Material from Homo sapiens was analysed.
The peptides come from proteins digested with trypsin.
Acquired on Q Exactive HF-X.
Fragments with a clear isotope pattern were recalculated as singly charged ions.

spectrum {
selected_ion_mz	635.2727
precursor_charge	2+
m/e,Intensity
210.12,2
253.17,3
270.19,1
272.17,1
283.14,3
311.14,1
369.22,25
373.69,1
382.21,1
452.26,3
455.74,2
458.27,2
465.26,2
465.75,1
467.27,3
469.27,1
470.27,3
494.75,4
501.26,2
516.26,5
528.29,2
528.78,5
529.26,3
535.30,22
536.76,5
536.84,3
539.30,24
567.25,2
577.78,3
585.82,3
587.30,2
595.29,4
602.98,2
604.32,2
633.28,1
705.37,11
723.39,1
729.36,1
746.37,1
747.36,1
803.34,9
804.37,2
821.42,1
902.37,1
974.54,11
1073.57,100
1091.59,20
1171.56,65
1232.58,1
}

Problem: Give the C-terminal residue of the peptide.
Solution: Arginine, symbol R.

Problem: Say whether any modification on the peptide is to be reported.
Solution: Yes - phosphorylation on S5 and phosphorylation on S7.

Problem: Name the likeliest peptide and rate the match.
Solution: LRAES[+79.9663]PS[+79.9663]PPR, firm

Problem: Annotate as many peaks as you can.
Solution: 253.17 b2-NH3 | 270.19 b2 | 272.17 y2 | 369.22 y3 | 452.26 b4-H2O | 470.27 b4 | 535.30 y5-H3PO4 | 539.30 b5-H3PO4 | 633.28 y5 | 803.34 b7-H3PO4 | 902.37 y8-H3PO4

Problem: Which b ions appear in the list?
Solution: b2 and b4.

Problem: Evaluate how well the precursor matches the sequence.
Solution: Calculated m/z: 635.2731; error: -0.6 ppm.

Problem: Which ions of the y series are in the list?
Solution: y2, y3 and y5.